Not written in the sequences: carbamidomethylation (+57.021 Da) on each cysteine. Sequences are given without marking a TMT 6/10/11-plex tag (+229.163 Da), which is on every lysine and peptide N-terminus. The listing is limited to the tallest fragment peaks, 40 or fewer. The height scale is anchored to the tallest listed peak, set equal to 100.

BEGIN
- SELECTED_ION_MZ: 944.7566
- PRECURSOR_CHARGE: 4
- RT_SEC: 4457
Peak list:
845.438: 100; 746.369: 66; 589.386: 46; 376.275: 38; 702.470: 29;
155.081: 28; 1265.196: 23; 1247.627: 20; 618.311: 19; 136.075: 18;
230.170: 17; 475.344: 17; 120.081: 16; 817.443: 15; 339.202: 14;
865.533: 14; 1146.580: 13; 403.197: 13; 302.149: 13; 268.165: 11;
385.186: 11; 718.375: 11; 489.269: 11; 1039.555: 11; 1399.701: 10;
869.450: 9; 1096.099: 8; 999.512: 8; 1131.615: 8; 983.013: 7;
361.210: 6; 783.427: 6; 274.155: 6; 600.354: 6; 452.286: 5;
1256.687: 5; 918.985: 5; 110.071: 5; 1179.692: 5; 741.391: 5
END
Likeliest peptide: MQEQVPGFTPGLAILQVGDRDDSNLYINVK
Confidence: 99%
Competing matches: nothing close
Modified residues: only the fixed ones | Intensity explained: 95% | Cleavages seen: 22 of 29 | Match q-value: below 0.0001 | Source protein: C-1-tetrahydrofolate synthase, cytoplasmic (Mthfd1, Q922D8) | Organism: Mus musculus | Neutral mass: 3774.997 Da
Labelled peaks: {"y1+ +K": 376.28, "y2+ +V": 475.34, "y3+ +N": 589.39, "y4+ +I": 702.47, "y5+ +Y": 865.53, "y8+ +SNL": 1179.69, "y11++ +RDD": 783.43, "y13++ +GD": 869.45, "y14++ +V": 918.99, "y15++ +Q": 983.01, "y16++ +L": 1039.56, "y17++ +I": 1096.10, "y18++ +A": 1131.62, "y21++ +PGL": 1265.20, "b1+ +M": 361.21, "b2+ +Q": 489.27, "b3+ +E": 618.31, "b4+ +Q": 746.37, "b5+ +V": 845.44, "b7+ +PG": 999.51, "b8+ +F": 1146.58, "b9+ +T": 1247.63, "b24++": 1399.70, "y21-NH3++": 1256.69, "a4+": 718.38, "a5+": 817.44, "internal PG": 155.08, "internal PGL": 268.17, "internal PGF": 302.15, "internal PGLA": 339.20, "internal PGFT": 403.20, "internal PGLAI": 452.29, "immonium F": 120.08, "immonium Y": 136.08, "whole tag": 230.17}

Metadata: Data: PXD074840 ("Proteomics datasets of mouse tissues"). The sample comes from Mus musculus. Recorded for this sample: strain: C57BL/6N; sex: male and female mixed in TMT set. Cleaved with trypsin. The mass spectrometer used was Orbitrap Exploris 240, with HCD as the fragmentation method.